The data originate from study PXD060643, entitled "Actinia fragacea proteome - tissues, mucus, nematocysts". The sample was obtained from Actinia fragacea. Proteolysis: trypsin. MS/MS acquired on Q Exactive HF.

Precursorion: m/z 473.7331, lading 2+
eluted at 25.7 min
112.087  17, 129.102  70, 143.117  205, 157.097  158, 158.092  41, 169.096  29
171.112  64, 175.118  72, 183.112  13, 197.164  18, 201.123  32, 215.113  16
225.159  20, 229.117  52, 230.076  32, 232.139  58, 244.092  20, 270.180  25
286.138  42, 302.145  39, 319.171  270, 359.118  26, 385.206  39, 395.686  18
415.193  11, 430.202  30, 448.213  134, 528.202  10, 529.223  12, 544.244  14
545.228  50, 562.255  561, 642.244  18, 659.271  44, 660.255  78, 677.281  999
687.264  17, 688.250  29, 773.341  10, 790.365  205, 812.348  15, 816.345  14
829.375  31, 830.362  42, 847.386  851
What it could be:
  VGIDNESGR (confidence 0.99)
Calculated mass: 945.4516 Da
Precursor error: +0.1 ppm
Source protein: DELTA-actitoxin-Afr1e (A0A515MEM9)
Precursor neutral mass: 945.452 Da
Cleavage: one end was not made by the enzyme
Order not shown by the fragments: none
Peak labels: R-NH3 immonium = 112.09, a2+ = 129.10, int GI-CO = 143.12, b2+ = 157.10, y1-NH3+ = 158.09, int GI = 171.11, y1+ = 175.12, int ID-CO = 201.12, y2-NH3+ = 215.11, int ID = 229.12, int DN = 230.08, y2+ = 232.14, int NE = 244.09, b3+ = 270.18, int GID = 286.14, y3-NH3+ = 302.15, y3+ = 319.17, int DNE = 359.12, b4+ = 385.21, y7++ = 395.69, y8-H2O++ = 415.19, y4-H2O+ = 430.20, y4+ = 448.21, y5-H2O+ = 544.24, y5-NH3+ = 545.23, y5+ = 562.26, y6-H2O+ = 659.27, y6-NH3+ = 660.26, y6+ = 677.28, y7-NH3+ = 773.34, y7+ = 790.37, y8-H2O+ = 829.38, y8-NH3+ = 830.36, y8+ = 847.39